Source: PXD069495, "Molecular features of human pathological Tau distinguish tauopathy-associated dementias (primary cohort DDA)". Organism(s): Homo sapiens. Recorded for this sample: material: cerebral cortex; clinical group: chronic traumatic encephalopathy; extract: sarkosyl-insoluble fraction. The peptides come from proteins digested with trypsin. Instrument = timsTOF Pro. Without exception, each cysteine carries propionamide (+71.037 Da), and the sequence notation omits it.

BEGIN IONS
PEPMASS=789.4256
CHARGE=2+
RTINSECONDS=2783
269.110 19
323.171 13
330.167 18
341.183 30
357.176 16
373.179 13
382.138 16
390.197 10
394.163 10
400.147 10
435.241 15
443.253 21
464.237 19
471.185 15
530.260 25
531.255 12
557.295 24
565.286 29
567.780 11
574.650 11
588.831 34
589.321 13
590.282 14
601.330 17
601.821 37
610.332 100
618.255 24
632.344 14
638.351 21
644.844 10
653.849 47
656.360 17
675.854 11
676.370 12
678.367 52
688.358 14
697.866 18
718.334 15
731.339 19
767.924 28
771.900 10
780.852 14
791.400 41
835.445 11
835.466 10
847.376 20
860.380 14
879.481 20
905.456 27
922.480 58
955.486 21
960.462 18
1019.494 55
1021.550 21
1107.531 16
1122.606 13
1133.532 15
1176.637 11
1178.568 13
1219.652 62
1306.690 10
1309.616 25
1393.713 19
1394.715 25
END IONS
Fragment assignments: 464.237 = y4; 565.286 = y5 +T; 678.367 = y6 +L; 835.445 = y7 +R(cit); 922.480 = y8 +S; 1021.550 = y9 +V; 1122.606 = y10 +T; 1219.652 = y11 +P; 610.332 = y11²⁺; 1306.690 = y12 +S; 653.849 = y12²⁺; 1393.713 = y13 +S; 557.295 = b6; 656.360 = b7 +V; 905.456 = y8-NH3; 601.330 = y11-H2O²⁺; 601.821 = y11-NH3²⁺; 644.844 = y12-H2O²⁺; 688.358 = y13-H2O²⁺; 341.183 = b4-H2O; 638.351 = b7-H2O; 330.167 = int. LTD; 1394.715 = y13 isotope
First choice: AISSPTVSR(cit)LTDTTK
Reliability: 0.90
Alternatives: none
Mods: citrullination on R9 | Formula: C66H116N18O26 | Calculated monoisotopic mass: 1576.8308 Da | Precursor mass error: +3.7 ppm | Matched intensity: 49% | Bond coverage: 10 of 14 | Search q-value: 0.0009 | From protein: Tubulin polymerization-promoting protein (TPPP, O94811) | Position in protein: 157-171 | Protein's organism: Homo sapiens | Precursor neutral mass: 1576.837 Da